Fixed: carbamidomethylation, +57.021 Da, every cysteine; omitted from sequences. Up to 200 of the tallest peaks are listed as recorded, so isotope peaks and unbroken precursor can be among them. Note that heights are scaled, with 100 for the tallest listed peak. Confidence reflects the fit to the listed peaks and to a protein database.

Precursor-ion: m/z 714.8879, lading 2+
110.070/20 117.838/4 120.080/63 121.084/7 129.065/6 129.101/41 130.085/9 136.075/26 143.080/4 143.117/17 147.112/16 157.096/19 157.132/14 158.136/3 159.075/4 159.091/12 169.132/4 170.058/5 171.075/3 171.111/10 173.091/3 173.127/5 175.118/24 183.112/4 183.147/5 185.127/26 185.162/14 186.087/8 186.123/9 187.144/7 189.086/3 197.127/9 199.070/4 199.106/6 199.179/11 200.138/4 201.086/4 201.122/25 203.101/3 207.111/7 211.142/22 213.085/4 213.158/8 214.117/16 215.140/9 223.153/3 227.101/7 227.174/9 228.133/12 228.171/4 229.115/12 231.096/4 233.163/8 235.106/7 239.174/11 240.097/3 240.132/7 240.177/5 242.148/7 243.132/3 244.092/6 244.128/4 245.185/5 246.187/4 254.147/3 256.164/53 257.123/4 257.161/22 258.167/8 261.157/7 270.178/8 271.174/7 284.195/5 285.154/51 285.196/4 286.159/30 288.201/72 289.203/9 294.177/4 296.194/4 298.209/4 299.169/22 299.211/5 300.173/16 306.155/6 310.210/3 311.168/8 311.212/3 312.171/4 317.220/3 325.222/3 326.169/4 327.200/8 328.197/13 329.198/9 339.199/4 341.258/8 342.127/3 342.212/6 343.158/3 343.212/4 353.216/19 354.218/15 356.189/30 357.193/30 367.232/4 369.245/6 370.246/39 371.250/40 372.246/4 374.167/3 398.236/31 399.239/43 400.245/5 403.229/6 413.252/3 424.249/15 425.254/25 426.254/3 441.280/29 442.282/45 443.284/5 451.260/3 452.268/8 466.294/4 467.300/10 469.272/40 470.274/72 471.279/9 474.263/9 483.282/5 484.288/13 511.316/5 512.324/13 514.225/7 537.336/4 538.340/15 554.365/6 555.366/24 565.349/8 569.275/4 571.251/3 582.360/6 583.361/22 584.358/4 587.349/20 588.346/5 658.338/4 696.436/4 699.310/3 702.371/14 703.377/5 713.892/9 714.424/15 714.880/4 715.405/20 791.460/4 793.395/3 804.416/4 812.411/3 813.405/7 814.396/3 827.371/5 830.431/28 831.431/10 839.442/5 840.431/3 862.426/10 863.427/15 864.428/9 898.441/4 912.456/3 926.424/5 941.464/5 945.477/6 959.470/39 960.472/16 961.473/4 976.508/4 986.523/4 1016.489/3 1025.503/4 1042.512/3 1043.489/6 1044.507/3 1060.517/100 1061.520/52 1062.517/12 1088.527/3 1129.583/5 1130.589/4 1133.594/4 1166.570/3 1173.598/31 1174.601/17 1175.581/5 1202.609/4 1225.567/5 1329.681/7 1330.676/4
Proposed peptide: VGVITEQDLADIR
Certainty: almost certain, 99%
Also possible: nothing close
Modified residues: none; Chemical formula: C61H105N17O22; Monoisotopic mass: 1427.7620 Da; Precursor mass error: -0.5 ppm; Explained intensity: 27%; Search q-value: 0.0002; Neutral mass: 1427.761 Da
Fragment annotation: 129.101 a2 | 157.096 b2 | 175.118 y1 | 228.171 a3 | 256.164 b3 | 270.178 int(GVI) | 271.174 y2-NH3 | 288.201 y2 | 289.203 y2 M+1 | 369.245 b4 | 403.229 y3 | 474.263 y4 | 587.349 y5 | 702.371 y6 | 703.377 y6 M+1 | 714.880 p++ | 812.411 y7-H2O | 813.405 y7-NH3 | 830.431 y7 | 831.431 y7 M+1 | 941.464 y8-H2O | 959.470 y8 | 960.472 y8 M+1 | 961.473 y8 M+2 | 1042.512 y9-H2O | 1043.489 y9-NH3 | 1060.517 y9 | 1061.520 y9 M+1 | 1062.517 y9 M+2 | 1173.598 y10 | 1174.601 y10 M+1 | 1329.681 y12 | 1330.676 y12 M+1

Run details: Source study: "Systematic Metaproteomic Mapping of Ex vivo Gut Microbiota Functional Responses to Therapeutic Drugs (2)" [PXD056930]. Conditions of this sample: organism: human gut metagenome; material: feces (ex vivo cultured gut microbiota). The peptides result from digestion with trypsin. Instrument: Orbitrap Exploris 480 (fragmentation by HCD).